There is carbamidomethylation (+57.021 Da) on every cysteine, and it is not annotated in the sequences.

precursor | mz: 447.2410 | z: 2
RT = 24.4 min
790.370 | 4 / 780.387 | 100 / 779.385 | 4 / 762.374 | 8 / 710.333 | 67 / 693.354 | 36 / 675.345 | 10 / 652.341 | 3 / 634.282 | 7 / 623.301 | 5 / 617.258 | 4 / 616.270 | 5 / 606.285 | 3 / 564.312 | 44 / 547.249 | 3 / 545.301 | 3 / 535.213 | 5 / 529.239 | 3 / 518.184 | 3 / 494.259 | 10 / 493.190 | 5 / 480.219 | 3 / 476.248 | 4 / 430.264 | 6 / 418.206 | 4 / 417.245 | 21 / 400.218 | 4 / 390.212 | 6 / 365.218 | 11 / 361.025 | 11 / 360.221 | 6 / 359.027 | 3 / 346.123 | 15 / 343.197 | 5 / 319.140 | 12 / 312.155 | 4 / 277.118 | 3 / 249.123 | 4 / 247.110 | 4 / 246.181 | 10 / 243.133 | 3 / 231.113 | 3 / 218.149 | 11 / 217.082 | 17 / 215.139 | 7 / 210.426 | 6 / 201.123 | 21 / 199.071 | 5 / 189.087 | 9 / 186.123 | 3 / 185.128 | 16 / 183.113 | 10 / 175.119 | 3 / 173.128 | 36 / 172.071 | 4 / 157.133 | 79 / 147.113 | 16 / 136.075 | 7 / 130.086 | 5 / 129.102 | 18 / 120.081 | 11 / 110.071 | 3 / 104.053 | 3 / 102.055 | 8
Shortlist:
  ISEFGNVK (0.99)
PTMs: none | Theoretical neutral mass: 892.4654 Da | Error: +2.3 ppm | Bond coverage: 7 of 7 | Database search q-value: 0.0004 | Source protein: cathepsin X (LOC116298646, A0A6P8I3A7) | Residues: 184-191 | Residues the ladder does not order: none
Labelled peaks: [(780.387, "y7"), (564.312, "y5"), (173.128, "a2"), (693.354, "y6"), (417.245, "y4"), (201.123, "b2"), (129.102, "y1-18"), (217.082, "int SE"), (147.113, "y1"), (319.140, "int FGN"), (120.081, "imm(F)"), (246.181, "y2"), (675.345, "y6-18"), (183.113, "b2-18"), (189.087, "int SE-28"), (762.374, "y7-18"), (102.055, "imm(E)"), (360.221, "y3"), (130.086, "y1-17"), (199.071, "int SE-18"), (343.197, "y3-17"), (312.155, "b3-18"), (400.218, "y4-17"), (172.071, "int GN"), (418.206, "int FGNV"), (249.123, "int EF-28"), (277.118, "int EF")]
Looks chimeric with: AISEEFAK, charge 2, m/z 447.73; its peaks: b2 185.128, y2 218.149, y3 365.218, y4 494.259, y5 623.301, y6 710.333

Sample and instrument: Sample: Actinia fragacea. Sample details: material: nematocysts; extract: SDT buffer protein extract, trypsin digest. Peptides were produced with trypsin as the protease. The mass spectrometer used for acquisition was Q Exactive HF.